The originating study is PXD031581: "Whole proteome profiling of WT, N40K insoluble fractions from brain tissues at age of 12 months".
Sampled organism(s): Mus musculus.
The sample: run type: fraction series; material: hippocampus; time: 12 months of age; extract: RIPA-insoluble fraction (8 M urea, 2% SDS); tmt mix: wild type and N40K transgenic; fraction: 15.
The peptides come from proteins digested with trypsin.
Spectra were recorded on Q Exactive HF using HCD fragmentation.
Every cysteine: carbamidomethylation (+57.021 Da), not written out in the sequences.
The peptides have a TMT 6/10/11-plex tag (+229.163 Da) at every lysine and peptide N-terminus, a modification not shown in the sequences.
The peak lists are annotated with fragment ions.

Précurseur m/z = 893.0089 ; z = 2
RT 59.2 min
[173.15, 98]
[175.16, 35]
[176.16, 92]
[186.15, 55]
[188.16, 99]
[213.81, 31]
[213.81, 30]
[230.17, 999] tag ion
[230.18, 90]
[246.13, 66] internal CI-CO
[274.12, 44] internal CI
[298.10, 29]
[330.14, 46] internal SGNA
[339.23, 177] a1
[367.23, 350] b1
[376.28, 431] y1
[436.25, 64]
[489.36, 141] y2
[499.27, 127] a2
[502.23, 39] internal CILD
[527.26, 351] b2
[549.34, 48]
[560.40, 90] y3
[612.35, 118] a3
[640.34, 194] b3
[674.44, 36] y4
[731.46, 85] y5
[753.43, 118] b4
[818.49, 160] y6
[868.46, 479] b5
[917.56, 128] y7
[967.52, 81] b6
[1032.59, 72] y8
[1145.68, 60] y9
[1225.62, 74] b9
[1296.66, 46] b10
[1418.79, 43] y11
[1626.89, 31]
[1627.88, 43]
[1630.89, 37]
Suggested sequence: HCILDVSGNAIK
Confidence: 99%
Not ruled out: n/a
PTMs: only the fixed ones
Formula: C72[13C]8H135N19[15N]2O22S
Calculated monoisotopic mass: 1784.0020 Da
Intensity explained: 85%
Observed mass: 1784.003 Da